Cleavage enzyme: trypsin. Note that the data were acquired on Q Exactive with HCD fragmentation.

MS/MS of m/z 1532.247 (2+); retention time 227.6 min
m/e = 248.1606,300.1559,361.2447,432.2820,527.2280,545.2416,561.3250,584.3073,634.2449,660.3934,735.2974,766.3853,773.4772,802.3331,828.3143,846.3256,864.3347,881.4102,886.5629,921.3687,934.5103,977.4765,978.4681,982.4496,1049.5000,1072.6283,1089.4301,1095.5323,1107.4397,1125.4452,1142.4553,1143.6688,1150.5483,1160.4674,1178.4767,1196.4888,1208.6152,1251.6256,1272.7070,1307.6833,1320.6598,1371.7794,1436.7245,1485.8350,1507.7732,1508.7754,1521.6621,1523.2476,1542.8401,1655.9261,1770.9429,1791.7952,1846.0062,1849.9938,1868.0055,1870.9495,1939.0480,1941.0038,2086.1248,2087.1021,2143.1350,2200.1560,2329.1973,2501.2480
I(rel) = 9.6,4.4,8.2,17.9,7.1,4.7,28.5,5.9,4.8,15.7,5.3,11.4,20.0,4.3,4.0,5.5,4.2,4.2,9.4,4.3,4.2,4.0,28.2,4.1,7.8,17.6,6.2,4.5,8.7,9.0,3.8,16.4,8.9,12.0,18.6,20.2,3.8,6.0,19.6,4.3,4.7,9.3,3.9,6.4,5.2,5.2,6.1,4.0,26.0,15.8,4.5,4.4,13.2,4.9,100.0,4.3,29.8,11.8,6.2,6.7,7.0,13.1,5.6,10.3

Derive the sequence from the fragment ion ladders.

Precursor at m/z 1532.247 and 2+, hence neutral mass 3062.479 Da.

y series, C-terminal end first, starting from the mass of water plus a proton (19.018):
y2 248.1606: +229.1428 = a gap, perhaps K + T
y3 361.2447: +113.0841 = L/I
y4 432.2820: +71.0373 = A
y5 561.3250: +129.0430 = E
y6 660.3934: +99.0684 = V
y7 773.4772: +113.0838 = L/I
y8 886.5629: +113.0857 = L/I
y? 1072.6283: +186.0654 = a gap, perhaps W, or A + D, or E + G
y? 1143.6688: +71.0405 = A
y? 1272.7070: +129.0382 = E
y? 1371.7794: +99.0724 = V
y? 1485.8350: +114.0556 = N
y? 1542.8401: +57.0051 = G
y? 1655.9261: +113.0860 = L/I
y? 1770.9429: +115.0168 = D
y? 1868.0055: +97.0626 = P
y? 1939.0480: +71.0425 = A
y? 2086.1248: +147.0768 = F
y? 2143.1350: +57.0102 = G
y? 2200.1560: +57.0210 = G
y? 2329.1973: +129.0413 = E
y? 2501.2480: +172.0507 = a gap, perhaps D + G
Step from the last y ion to MH+: 562.24 = a gap (residues unknown)

b fragments, read from the N-terminus, starting with one proton (1.007):
b? 735.2974: +734.2901 = a gap (residues unknown)
b? 864.3347: +129.0373 = E
b? 921.3687: +57.0340 = G
b? 1125.4452: +204.0765 = a gap, perhaps F + G, or G + M(+15.99)
b? 1196.4888: +71.0436 = A
b? 1521.6621: +325.1733 = a gap (residues unknown)
b? 1791.7952: +270.1331 = a gap, perhaps N + R

Result: [gap 562.24][gap 172.0507]EGGFAPDLGNVEA[gap 186.0654]LLVEAL[gap 229.1428], incomplete where a mass is shown. L stands for leucine or isoleucine, which have the same mass.

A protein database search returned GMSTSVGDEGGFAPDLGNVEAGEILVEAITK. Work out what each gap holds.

562.24: GMSTSV, 562.242 by calculation
172.0507: GD, 172.048 by calculation
186.0654: GE, 186.064 by calculation
229.1428: TK, 229.143 by calculation
Calculated mass 3062.475 Da; observed 3062.479 Da.

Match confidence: very high
Explained peaks:
248.1606: y2
300.1559: int(VEA)
361.2447: y3
432.2820: y4
545.2416: b6-H2O
561.3250: y5
660.3934: y6
735.2974: b8
773.4772: y7
846.3256: b9-H2O
864.3347: b9
886.5629: y8
921.3687: b10
934.5103: y18 2+
1072.6283: y10
1107.4397: b12-H2O
1125.4452: b12
1143.6688: y11
1178.4767: b13-H2O
1196.4888: b13
1272.7070: y12
1371.7794: y13
1485.8350: y14
1521.6621: b16
1523.2476: p-H2O 2+
1542.8401: y15
1655.9261: y16
1770.9429: y17
1791.7952: b19
1849.9938: y18-H2O
1868.0055: y18
1939.0480: y19
2086.1248: y20
2143.1350: y21
2200.1560: y22
2329.1973: y23
2501.2480: y25